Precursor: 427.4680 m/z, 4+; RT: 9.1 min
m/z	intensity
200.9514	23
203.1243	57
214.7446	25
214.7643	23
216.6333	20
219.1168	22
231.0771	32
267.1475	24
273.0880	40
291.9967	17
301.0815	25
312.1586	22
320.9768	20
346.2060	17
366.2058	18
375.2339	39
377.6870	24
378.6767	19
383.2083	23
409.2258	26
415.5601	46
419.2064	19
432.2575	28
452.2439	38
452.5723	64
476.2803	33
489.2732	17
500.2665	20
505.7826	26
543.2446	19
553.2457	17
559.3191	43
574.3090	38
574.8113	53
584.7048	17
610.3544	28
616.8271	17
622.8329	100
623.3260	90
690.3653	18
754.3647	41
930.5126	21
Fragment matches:
y2 375.2339
y3 432.2575
y3(2+) 216.6333
y4 489.2732
y10(2+) 505.7826
y11(2+) 574.3090
y11(3+) 383.2083
y12(2+) 622.8329
y12(3+) 415.5601
y9-17(2+) 419.2064
y11(2+)+i 574.8113
Peptide matches:
  NGYQPHRPPGGGGGK[Lactyl]R (confidence 40%)
Observed mass: 1705.843 Da

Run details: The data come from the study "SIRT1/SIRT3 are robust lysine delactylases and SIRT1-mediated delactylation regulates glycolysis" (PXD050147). Taxon: Homo sapiens. Sample details: strain: HepG2; material: cells; health: hepatoblastoma; genotype: SIRT1 knockout; extract: lysine lactylation peptide enrichment (pan anti-Kla). Enzyme used for proteolysis: trypsin. Acquired on Q Exactive HF with HCD.